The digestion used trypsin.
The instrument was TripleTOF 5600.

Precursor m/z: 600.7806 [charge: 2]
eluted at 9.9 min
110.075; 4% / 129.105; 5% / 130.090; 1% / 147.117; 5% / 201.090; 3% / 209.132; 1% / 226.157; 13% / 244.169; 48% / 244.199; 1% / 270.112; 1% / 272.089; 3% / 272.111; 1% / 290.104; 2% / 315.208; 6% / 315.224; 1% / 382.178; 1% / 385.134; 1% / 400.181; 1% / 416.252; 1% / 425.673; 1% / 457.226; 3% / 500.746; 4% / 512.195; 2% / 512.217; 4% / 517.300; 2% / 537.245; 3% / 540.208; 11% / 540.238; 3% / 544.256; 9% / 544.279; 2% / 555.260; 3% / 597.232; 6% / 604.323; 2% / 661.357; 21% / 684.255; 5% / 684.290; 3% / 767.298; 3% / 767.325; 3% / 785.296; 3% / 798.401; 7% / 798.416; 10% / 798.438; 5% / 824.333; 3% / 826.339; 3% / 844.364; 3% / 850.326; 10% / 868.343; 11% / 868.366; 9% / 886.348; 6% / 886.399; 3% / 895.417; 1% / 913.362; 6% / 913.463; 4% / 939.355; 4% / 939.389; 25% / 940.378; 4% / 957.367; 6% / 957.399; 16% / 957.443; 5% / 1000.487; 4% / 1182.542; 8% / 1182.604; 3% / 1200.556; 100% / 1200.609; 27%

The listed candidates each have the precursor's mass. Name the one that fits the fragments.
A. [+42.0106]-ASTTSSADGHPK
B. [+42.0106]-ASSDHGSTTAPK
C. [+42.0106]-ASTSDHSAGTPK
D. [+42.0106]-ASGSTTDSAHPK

(B)
Series b and y, matched ions: 8 for A, 20 for B, 7 for C and 7 for D.

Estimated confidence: 0.99
Annotated peaks: 110.08 immonium H | 129.11 y1-H2O | 130.09 y1-NH3 | 147.12 y1 | 201.09 b2 | 226.16 y2-H2O | 244.17 y2 | 270.11 b3-H2O | 290.10 b6-H2O++ | 315.21 y3 | 385.13 b4-H2O | 416.25 y4 | 457.23 y9++ | 500.75 y10++ | 512.22 a5 | 517.30 y5 | 540.21 b5 | 544.26 y11++ | 597.23 b6 | 604.32 y6 | 661.36 y7 | 684.26 b7 | 767.30 b8-H2O | 785.30 b8 | 798.42 y8 | 868.34 b9-H2O | 886.35 b9 | 895.42 y9-H2O | 913.46 y9 | 939.39 b10-H2O | 940.38 b10-H2O isotope | 957.40 b10 | 1000.49 y10 | 1200.56 precursor